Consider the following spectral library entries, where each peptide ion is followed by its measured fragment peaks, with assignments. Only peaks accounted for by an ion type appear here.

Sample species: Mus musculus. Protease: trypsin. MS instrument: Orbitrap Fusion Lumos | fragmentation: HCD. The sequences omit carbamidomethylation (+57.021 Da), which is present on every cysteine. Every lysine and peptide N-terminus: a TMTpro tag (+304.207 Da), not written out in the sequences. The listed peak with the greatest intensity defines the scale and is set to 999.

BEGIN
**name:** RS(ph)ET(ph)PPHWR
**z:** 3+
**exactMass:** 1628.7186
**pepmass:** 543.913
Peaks
110.07 <218> [imm. H] 112.09 <151> [imm. R-NH3] 175.12 <282> [y1] 231.16 <84> [b1²⁺] 265.67 <151> [b2-H3PO4²⁺]
305.21 <250> [whole tag] 314.66 <108> [b2²⁺] 330.19 <160> [b3-H3PO4²⁺] 346.68 <66> [y5²⁺] 361.20 <71> [y2]
420.70 <685> [b4-H3PO4²⁺] 511.25 <324> [p-H3PO4³⁺] 595.31 <133> [y4] 692.36 <999> [y5]
END
Conf.: firm, 99%

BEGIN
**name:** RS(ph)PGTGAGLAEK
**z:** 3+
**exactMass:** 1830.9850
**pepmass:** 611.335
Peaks
231.16 <84> [b1²⁺] 265.67 <288> [b2-H3PO4²⁺] 305.21 <344> [whole tag] 314.66 <260> [b2²⁺] 391.70 <80> [b4²⁺]
433.22 <107> [b5-H2O²⁺] 451.32 <577> [y1] 530.34 <472> [b2-H3PO4] 534.76 <85> [b8²⁺] 562.35 <84> [y2-H2O]
578.68 <999> [p-H3PO4³⁺] 580.36 <382> [y2] 605.33 <229> [p-H2O³⁺] 651.40 <460> [y3] 821.50 <194> [y5]
949.56 <103> [y7] 1204.69 <119> [y10]
END
Conf.: firm, 99%